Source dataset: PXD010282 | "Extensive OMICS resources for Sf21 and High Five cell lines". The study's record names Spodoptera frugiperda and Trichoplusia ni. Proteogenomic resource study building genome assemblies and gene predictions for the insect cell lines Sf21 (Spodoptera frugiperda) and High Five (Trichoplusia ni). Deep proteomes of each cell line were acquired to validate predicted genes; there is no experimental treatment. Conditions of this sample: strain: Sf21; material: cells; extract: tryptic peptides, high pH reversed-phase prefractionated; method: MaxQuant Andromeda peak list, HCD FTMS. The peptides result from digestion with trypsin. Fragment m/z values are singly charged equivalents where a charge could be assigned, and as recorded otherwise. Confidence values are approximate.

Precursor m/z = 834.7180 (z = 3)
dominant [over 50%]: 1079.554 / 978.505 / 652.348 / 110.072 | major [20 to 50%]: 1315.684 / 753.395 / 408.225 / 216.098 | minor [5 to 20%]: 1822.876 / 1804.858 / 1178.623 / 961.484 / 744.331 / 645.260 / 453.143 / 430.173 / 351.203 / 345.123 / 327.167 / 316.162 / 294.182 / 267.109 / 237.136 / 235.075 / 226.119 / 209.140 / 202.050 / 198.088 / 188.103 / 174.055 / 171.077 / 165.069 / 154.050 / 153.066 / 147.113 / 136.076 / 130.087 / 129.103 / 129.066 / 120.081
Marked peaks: 110.072 immonium H, 120.081 immonium F, 129.066 b2, 129.103 y1-H2O, 130.087 y1-NH3, 136.076 immonium Y, 147.113 y1, 188.103 a3, 198.088 b3-H2O, 209.140 int. HV-CO, 216.098 b3, 226.119 int. PQ, 235.075 int. SM[Oxidation], 237.136 int. HV, 267.109 int. EH, 294.182 y2, 327.167 int. TPQ, 345.123 b4-H2O, 351.203 y3, 408.225 y4, 430.173 int. YEH, 453.143 int. SM[Oxidation]W[Dioxidation], 652.348 y6, 753.395 y7, 961.484 y17 2+, 978.505 y9, 1079.554 y10, 1178.623 y11, 1315.684 y12, 1804.858 y16-H2O, 1822.876 y16
Interpretation: AGSM[Oxidation]W[Dioxidation]VNTYEHVTPQTPFGGFK - 0.85
Modifications: oxidation on M4 and dioxidation on W5 | Elemental formula: C113H160N28O35S | Mass error: +0.0 ppm | Bonds covered: 14 of 21 | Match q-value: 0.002